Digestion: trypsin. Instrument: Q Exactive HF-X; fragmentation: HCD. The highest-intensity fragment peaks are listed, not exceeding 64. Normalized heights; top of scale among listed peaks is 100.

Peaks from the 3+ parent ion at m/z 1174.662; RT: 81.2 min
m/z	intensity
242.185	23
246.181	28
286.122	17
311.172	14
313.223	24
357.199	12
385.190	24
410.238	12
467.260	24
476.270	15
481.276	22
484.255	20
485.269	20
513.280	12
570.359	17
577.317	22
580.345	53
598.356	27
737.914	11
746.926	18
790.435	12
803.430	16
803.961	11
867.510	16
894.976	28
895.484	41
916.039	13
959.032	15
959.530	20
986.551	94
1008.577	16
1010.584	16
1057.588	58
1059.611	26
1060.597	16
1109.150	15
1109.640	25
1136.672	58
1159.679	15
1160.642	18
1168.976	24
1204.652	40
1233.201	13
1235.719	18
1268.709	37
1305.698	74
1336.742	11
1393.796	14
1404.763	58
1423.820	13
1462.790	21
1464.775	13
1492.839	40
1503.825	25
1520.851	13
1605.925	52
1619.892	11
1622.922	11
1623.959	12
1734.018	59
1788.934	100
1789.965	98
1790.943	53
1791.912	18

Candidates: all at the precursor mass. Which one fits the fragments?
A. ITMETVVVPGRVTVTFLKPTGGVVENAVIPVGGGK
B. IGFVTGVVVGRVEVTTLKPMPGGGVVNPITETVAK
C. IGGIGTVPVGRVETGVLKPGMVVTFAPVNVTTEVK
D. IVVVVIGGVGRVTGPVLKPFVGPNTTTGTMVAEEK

Final answer: C, IGGIGTVPVGRVETGVLKPGMVVTFAPVNVTTEVK. Ion types: b and y; matched: 1 for A, 0 for B, 30 for C and 0 for D.

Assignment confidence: 0.99
Peak annotations: 242.185 -> int LK; 246.181 -> y2; 286.122 -> int PGM; 311.172 -> int PVN; 385.190 -> int PGMV; 410.238 -> int PVNV; 476.270 -> y4; 481.276 -> b6-H2O; 484.255 -> int PGMVV; 485.269 -> y9-NH3++; 570.359 -> a7; 577.317 -> y5; 580.345 -> b7-H2O; 598.356 -> b7; 737.914 -> b16-H2O++; 746.926 -> b16++; 790.435 -> y7; 867.510 -> b18++; 894.976 -> y17++; 895.484 -> y17++ 13C; 916.039 -> b19++; 959.032 -> y18++; 959.530 -> y18++ 13C; 986.551 -> y9; 1057.588 -> y10; 1059.611 -> b22++; 1109.150 -> b23++; 1159.679 -> b24++; 1168.976 -> precursor-NH3+++; 1204.652 -> y11; 1233.201 -> b25++; 1235.719 -> b13; 1268.709 -> b26++; 1305.698 -> y12; 1336.742 -> b14; 1393.796 -> b15; 1404.763 -> y13; 1423.820 -> b29++; 1462.790 -> y28++; 1492.839 -> b16; 1503.825 -> y14; 1605.925 -> b17; 1734.018 -> b18; 1788.934 -> y17